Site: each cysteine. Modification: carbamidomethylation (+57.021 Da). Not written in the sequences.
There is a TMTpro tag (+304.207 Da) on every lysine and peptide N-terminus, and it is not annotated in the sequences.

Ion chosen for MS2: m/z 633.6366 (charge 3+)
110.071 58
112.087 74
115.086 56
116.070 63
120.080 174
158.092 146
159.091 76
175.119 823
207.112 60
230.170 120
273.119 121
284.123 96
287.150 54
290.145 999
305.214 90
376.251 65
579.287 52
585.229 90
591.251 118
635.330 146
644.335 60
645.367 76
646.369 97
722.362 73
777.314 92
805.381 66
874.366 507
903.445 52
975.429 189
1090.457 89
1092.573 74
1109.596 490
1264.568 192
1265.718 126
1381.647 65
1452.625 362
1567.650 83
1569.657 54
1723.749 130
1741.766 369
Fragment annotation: 175.12 is y1 | 290.15 is y2 | 591.25 is y4 | 777.31 is y6 | 874.37 is y7 | 1264.57 is y10 | 376.25 is b1 | 635.33 is b4 | 722.36 is b5 | 805.38 is b12^2 | 158.09 is y1-NH3 | 273.12 is y2-NH3 | 284.12 is int PGE | 585.23 is int PGEWD | 112.09 is imm(R-NH3) | 120.08 is imm(F) | 159.09 is imm(W) | 305.21 is cleaved tag
Sequence: AGSDSFRPGEWDDR
Estimated probability: 0.99
Runners-up: -
Modified residues: only the fixed ones
Formula: C75[13C]7H120N22[15N]2O28
Mass error: +0.0 ppm
Explained intensity: 59%
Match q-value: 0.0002
Source protein: Protein lifeguard 3 (Tmbim1, Q8BJZ3)
Residues: 77-90
Organism: Mus musculus
Order not fixed by the main ion series: G2-D4, F6-R7, G9-E10, W11-D12

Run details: The sample material stems from Mus musculus. Protein digestion was performed with trypsin. Instrument | Orbitrap Fusion Lumos.